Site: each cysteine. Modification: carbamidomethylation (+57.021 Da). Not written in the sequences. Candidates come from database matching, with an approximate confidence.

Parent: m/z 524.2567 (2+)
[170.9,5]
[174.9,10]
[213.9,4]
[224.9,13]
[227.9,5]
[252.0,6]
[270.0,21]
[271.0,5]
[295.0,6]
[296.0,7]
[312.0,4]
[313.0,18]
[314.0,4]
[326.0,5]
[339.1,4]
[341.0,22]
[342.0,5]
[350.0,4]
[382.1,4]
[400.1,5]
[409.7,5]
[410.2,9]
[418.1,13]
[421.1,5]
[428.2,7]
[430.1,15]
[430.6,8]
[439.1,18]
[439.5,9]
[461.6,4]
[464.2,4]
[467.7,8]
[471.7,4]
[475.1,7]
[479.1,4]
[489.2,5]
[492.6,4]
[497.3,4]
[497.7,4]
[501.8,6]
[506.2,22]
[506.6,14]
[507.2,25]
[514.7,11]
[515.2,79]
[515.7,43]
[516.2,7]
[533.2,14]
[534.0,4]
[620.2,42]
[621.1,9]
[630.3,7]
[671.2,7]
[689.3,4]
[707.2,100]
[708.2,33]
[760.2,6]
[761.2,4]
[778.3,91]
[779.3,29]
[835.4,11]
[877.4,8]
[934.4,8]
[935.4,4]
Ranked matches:
1. LGVASSDNER	near certain, 99%
Modified residues: none
Elemental formula: C41H70N14O18
Bonds covered: 8 of 9
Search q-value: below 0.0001
Assigned peaks: 707.2: y6; 778.3: y7; 515.7: p-H2O 2+; 620.2: y5; 708.2: y6 13C; 779.3: y7 13C; 341.0: b4; 270.0: b3; 439.1: y8 2+; 313.0: a4; 430.1: y8-H2O 2+; 533.2: y4; 418.1: y3; 174.9: y1; 410.2: b5-H2O; 621.1: y5 13C; 934.4: y9; 877.4: y8; 428.2: b5; 630.3: b7; 252.0: b3-H2O; 760.2: y7-H2O; 497.3: b6-H2O; 689.3: y6-H2O; 534.0: y4 13C; 935.4: y9 13C

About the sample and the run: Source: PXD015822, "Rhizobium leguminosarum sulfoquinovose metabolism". Species: Rhizobium cf. leguminosarum. Experimental condition: material: whole cell lysate; treatment: sulfoquinovose. Proteins were cut into peptides with trypsin. Precursors were fragmented using CID; instrument: LTQ Orbitrap Elite. Fragments were measured at unit resolution, so match them within 0.5 m/z.